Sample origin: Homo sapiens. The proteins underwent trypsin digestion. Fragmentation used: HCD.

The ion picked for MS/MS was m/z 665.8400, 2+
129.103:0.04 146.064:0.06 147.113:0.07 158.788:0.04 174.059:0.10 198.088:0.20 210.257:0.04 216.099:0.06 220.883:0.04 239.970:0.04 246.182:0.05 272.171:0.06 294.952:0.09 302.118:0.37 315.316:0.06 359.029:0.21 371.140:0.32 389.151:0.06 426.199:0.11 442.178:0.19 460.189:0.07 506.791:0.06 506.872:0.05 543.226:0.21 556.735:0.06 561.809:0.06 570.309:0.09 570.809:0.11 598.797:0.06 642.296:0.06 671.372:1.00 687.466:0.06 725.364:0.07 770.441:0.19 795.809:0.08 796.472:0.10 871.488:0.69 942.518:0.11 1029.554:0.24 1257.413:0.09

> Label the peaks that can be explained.
671.37 -> y7 | 871.49 -> y9 | 302.12 -> b2 | 371.14 -> b3-H2O | 1029.55 -> y11 | 543.23 -> b5-H2O | 198.09 -> QS-H2O internal | 442.18 -> b4-H2O | 770.44 -> y8 | 942.52 -> y10 | 426.20 -> PAEGA internal | 570.81 -> y12-NH3^2+ | 174.06 -> b1 | 570.31 -> y12-H2O^2+ | 147.11 -> y1 | 460.19 -> b4 | 642.30 -> b6-H2O | 216.10 -> QS internal | 146.06 -> a1 | 389.15 -> b3 | 246.18 -> y2 | 129.10 -> y1-H2O

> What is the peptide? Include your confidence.
(ac)-MQSATVPAEGAVK
Chance of being right: 0.99

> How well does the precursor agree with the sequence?
Error +4.2 ppm vs. calculated m/z 665.8372.

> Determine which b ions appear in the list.
b1, b2, b3 and b4.